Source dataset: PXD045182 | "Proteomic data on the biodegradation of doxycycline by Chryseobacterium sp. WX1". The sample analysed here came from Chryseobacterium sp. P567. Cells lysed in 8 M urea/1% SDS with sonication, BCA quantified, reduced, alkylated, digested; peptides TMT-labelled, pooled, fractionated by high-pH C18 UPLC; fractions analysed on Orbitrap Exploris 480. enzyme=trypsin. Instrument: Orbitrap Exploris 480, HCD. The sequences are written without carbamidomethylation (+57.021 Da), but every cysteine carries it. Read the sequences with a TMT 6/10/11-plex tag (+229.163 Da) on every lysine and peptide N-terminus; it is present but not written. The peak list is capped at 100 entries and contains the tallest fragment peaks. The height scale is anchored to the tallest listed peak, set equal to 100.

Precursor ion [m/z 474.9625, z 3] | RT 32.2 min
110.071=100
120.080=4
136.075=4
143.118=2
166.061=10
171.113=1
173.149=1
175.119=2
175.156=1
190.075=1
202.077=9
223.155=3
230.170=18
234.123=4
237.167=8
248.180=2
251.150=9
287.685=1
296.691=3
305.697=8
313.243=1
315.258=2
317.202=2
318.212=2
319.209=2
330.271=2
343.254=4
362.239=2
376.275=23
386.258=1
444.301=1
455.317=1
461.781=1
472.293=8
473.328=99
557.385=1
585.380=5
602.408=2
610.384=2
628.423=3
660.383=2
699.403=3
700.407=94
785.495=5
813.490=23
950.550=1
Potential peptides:
- LELDIHPK (99%)
Formula: C60[13C]8H113N13[15N]2O17 | Backbone bonds with an ion: 7 of 7 | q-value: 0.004 | Neutral mass: 1421.866 Da | Stretches of unproven order: none
Assignments: immonium H 110.071, internal-IH-CO 223.155, cleaved tag 230.170, y2++ 237.167, internal-IH 251.150, y3++ 305.697, a1+ 315.258, b1+ 343.254, y4++ 362.239, y1+ 376.275, a2+ 444.301, y2-H2O+ 455.317, b2+ 472.293, y2+ 473.328, a3+ 557.385, b3+ 585.380, y3+ 610.384, b4+ 700.407, a5+ 785.495, b5+ 813.490, b6+ 950.550